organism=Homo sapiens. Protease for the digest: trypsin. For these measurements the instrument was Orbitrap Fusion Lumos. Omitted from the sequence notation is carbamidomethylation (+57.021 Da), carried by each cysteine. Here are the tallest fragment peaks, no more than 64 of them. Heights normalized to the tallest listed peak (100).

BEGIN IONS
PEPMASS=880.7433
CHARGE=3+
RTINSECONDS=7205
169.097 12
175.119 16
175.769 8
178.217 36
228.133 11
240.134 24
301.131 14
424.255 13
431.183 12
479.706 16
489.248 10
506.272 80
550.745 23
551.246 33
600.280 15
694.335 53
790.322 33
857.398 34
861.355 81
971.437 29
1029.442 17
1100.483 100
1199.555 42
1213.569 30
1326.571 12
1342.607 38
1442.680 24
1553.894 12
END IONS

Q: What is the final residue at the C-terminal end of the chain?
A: Arginine (R).

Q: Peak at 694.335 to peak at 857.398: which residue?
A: The distance between the peaks is 163.063, which fits the residue mass of tyrosine (Y), 163.063.

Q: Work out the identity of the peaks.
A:
175.119  y1
506.272  y4
694.335  y6
857.398  y7
971.437  y8
1213.569  y10
1342.607  y11
301.131  b2
790.322  b6
861.355  b7
431.183  b7²⁺
479.706  b8²⁺
1029.442  b9
1100.483  b10
550.745  b10²⁺
1199.555  b11
600.280  b11²⁺
489.248  y4-NH3
169.097  AP internal
240.134  APA internal

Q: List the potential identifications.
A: HYMTEQAPAAVVELENYGMPFSR, almost certain

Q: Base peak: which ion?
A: Peak m/z 1100.483 -> b10: the first 10 residues (HYMTEQAPAA), charge 1+.